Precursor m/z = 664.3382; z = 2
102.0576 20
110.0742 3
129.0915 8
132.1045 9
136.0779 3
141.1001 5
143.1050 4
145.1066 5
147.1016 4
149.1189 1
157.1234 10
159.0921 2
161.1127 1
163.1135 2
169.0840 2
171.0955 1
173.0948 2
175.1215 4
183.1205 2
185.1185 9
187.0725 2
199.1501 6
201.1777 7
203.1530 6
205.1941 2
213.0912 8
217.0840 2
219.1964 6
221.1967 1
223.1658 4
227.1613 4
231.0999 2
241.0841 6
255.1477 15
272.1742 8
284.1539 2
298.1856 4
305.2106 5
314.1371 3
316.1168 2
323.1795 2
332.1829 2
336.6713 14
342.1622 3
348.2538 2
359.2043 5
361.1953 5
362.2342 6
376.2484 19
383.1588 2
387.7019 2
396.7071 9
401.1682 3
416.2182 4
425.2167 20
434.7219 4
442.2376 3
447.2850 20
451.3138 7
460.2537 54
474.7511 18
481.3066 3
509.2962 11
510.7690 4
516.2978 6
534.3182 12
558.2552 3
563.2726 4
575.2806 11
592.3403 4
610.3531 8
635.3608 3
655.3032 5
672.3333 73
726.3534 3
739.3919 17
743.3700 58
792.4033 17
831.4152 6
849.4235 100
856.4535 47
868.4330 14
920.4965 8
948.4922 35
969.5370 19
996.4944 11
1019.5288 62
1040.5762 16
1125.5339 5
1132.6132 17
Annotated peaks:
- 132.10: y_1
- 332.18: y_3
- 362.23: b_1
- 509.30: b_2
- 610.35: b_3
- 739.39: b_4
- 868.43: b_5
- 996.49: b_6
- 1125.53: b_7
- 442.24: y_4-H2O
- 592.34: b_3-H2O
- 481.31: a_2
- 305.21: whole tag
Call: (+304.21)-GFTEEQEAL [fairly high]
Mods: an iTRAQ 8-plex tag on the N-terminus
Backbone bonds with an ion: 8 of 8
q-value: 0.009
From protein: Globin domain-containing protein (LLUT_LOCUS30272, A0AAV1Y5E2)
Measured neutral mass: 1326.662 Da

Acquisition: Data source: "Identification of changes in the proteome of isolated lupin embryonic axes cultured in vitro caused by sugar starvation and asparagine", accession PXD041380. Species listed for the study: Lupinus albus and Lupinus mutabilis. Sample conditions: material: embryonic axes; time: 96 h in vitro culture; medium: Heller medium. Protease: trypsin. Measured on Q Exactive.